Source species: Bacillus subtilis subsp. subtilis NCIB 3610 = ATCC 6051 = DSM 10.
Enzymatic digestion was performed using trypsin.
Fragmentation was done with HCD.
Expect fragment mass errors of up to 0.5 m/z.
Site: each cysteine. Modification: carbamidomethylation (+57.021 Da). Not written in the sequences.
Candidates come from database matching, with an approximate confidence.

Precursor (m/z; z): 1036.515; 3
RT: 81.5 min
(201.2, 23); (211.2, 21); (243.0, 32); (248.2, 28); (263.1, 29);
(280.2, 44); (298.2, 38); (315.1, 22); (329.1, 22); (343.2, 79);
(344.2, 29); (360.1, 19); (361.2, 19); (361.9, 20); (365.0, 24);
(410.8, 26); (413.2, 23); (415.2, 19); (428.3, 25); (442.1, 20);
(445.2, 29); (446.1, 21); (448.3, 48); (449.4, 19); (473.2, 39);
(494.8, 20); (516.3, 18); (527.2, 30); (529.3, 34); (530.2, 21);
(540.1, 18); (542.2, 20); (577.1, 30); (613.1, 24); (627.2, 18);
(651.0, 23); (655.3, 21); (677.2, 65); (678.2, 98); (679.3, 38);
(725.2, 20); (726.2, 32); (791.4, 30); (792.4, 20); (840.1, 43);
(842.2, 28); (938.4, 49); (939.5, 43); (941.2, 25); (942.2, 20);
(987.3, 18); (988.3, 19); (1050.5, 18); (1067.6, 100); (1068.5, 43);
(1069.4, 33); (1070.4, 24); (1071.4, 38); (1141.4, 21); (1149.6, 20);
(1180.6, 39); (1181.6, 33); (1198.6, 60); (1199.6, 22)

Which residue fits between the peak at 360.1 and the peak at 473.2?
The match is leucine or isoleucine (L/I): gap 113.1, residue mass 113.1.

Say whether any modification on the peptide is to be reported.
Yes, record oxidation on M1.

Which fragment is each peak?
[(248.2, "y2 +TK"), (448.3, "y4 +SL"), (577.1, "y5 +E"), (678.2, "y6 +T"), (791.4, "y7 +I"), (938.4, "y8 +F"), (1067.6, "y9 +E"), (1180.6, "y10 +L"), (263.1, "b2 +M[Oxidation]D"), (360.1, "b3 +P"), (473.2, "b4 +I"), (677.2, "b6 +GF"), (840.1, "b7 +Y"), (987.3, "b8 +F"), (1050.5, "y9-NH3"), (445.2, "a4"), (449.4, "y4 M+1"), (679.3, "y6 M+1"), (1068.5, "y9 M+1"), (1181.6, "y10 M+1")]

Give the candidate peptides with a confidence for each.
M[Oxidation]DPIGFYFTDPISLEGQLEFITESLTK
Confidence: near certain
Competing matches: none